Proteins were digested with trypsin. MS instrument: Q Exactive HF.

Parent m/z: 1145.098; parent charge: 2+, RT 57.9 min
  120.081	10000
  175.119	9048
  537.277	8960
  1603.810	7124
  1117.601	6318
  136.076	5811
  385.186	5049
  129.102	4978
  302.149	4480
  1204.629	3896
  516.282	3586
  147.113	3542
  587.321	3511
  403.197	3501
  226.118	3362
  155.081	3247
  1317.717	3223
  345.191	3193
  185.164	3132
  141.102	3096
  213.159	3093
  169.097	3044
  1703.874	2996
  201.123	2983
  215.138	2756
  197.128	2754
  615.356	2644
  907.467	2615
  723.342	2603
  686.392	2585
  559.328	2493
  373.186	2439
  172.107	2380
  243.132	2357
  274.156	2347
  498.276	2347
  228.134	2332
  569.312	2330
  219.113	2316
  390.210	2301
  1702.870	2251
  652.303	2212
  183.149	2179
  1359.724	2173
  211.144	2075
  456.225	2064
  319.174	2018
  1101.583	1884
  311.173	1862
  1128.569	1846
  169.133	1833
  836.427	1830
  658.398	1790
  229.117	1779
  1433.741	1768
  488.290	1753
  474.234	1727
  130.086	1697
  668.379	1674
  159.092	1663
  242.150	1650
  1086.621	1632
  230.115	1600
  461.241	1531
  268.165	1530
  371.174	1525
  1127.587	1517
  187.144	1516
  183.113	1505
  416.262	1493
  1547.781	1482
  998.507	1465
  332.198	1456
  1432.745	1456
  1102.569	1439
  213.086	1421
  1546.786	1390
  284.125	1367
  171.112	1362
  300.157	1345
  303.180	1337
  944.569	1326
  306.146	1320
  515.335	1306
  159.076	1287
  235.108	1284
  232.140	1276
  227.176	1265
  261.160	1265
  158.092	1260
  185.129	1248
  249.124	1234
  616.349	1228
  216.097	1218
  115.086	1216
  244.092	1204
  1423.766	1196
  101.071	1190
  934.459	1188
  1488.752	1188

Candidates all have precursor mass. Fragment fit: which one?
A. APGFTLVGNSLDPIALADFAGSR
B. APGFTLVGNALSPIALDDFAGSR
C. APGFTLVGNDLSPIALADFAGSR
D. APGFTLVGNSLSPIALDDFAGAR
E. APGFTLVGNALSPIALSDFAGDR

C fits best. Matching b and y ions: 19 for A, 15 for B, 21 for C, 12 for D and 11 for E.

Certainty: 0.99
Explained peaks:
  120.081 imm F
  141.102 a2
  155.081 internal PG
  158.092 y1-NH3
  169.097 b2
  175.119 y1
  183.113 internal LS-H2O
  183.149 internal PI-CO
  185.129 internal IA
  185.164 internal LV-CO
  187.144 internal TL-CO
  197.128 internal TL-H2O
  201.123 internal LS
  211.144 internal PI
  213.159 internal LV
  215.138 internal TL
  216.097 internal AGS
  219.113 internal FA
  226.118 b3
  229.117 internal DL
  249.124 internal FT
  300.157 internal LAD
  302.149 y3-NH3
  306.146 internal GFT
  319.174 y3
  345.191 a4
  373.186 b4
  390.210 y4
  403.197 internal PGFT
  456.225 b5-H2O
  474.234 b5
  516.282 internal PGFTL
  537.277 y5
  559.328 a6
  569.312 b6-H2O
  587.321 b6
  652.303 y6
  668.379 b7-H2O
  686.392 b7
  723.342 y7
  836.427 y8
  907.467 y9
  1117.601 y11
  1204.629 y12
  1317.717 y13
  1432.745 y14
  1433.741 y14 iso1
  1546.786 y15
  1547.781 y15 iso1
  1603.810 y16
  1702.870 y17
  1703.874 y17 iso1